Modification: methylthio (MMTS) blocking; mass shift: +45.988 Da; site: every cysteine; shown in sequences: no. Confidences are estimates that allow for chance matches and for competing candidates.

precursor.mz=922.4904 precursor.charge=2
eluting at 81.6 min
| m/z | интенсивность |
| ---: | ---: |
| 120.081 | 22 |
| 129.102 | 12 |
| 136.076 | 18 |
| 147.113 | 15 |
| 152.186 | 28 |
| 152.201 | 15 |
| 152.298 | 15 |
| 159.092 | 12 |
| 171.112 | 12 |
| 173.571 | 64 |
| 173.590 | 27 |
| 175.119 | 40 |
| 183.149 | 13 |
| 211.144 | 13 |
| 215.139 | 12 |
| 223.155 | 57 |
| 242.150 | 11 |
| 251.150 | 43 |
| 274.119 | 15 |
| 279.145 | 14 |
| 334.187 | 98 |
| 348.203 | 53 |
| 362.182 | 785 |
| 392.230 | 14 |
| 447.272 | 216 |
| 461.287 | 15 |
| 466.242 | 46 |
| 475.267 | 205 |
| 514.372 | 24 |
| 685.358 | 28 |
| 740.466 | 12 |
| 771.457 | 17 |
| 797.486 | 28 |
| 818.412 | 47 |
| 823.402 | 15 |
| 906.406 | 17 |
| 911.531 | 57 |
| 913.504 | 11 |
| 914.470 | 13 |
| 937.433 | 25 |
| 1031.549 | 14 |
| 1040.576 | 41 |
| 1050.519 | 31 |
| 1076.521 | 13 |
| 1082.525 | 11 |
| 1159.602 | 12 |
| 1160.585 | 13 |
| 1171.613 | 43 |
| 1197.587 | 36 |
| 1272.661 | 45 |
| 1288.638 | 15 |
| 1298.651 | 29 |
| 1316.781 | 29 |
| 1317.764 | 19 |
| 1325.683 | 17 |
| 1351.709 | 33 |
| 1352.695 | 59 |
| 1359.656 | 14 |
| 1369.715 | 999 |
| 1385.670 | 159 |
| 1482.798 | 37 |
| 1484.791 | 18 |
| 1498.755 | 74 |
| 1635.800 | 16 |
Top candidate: (-17.03)-QLHIPTMENGPELILR, 99%
Modified residues: cyclisation to pyroglutamate on the N-terminus; Molecular formula: C82H134N22O24S; Theoretical neutral mass: 1842.9662 Da; Precursor mass error: +0.0 ppm; Share of listed intensity explained: 74%; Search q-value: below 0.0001; Source protein: Branched-chain-amino-acid aminotransferase, mitochondrial (Bcat2, O35855)
Matched peaks: 175.119 -> y1+ | 183.149 -> int IP-CO | 211.144 -> int IP | 223.155 -> int LH-CO | 251.150 -> int LH | 334.187 -> a3+ | 348.203 -> int HIP | 362.182 -> b3+ | 447.272 -> a4+ | 461.287 -> int LHIP | 475.267 -> b4+ | 514.372 -> y4+ | 685.358 -> y12++ | 740.466 -> y6+ | 797.486 -> y7+ | 911.531 -> y8+ | 1040.576 -> y9+ | 1171.613 -> y10+ | 1272.661 -> y11+ | 1351.709 -> y12-H2O+ | 1352.695 -> y12-NH3+ | 1369.715 -> y12+ | 1482.798 -> y13+

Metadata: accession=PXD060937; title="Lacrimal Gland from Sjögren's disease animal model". Biological source: Mus musculus. The proteins underwent trypsin digestion. Tandem mass spectra were obtained on Orbitrap Fusion ETD by means of HCD fragmentation.